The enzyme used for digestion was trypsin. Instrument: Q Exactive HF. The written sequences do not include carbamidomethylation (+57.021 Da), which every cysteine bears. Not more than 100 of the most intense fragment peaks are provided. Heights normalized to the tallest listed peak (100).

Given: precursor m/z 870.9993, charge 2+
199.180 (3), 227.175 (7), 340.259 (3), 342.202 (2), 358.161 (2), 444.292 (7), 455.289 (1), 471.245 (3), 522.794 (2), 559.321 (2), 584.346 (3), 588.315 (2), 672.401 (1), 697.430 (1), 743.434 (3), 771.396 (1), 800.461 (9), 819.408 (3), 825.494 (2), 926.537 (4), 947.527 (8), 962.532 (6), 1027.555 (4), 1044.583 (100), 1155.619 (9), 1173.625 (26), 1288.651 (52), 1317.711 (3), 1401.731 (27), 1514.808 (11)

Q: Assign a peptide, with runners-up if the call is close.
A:
1. LLLLDEPFGALDAVVR, near certain, 99%

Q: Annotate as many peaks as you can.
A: 199.180: a2; 227.175: b2; 340.259: b3; 342.202: int. LLD; 358.161: int. LDE; 444.292: y4; 455.289: int. LLLD; 471.245: int. LLDE; 522.794: y10^2; 559.321: y5; 672.401: y6; 743.434: y7; 800.461: y8; 947.527: y9; 1027.555: y10-NH3; 1044.583: y10; 1155.619: y11-H2O; 1173.625: y11; 1288.651: y12; 1401.731: y13; 1514.808: y14

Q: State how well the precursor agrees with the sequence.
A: The theoretical value, m/z 870.9984, yields a relative error of +1.1 ppm.

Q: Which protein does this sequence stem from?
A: ABC transporter domain-containing protein (PPAR00522_LOCUS5800, A0A7S0UQV4, Polytomella parva), residues 247 to 262.

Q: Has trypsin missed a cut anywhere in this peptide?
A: The peptide contains none.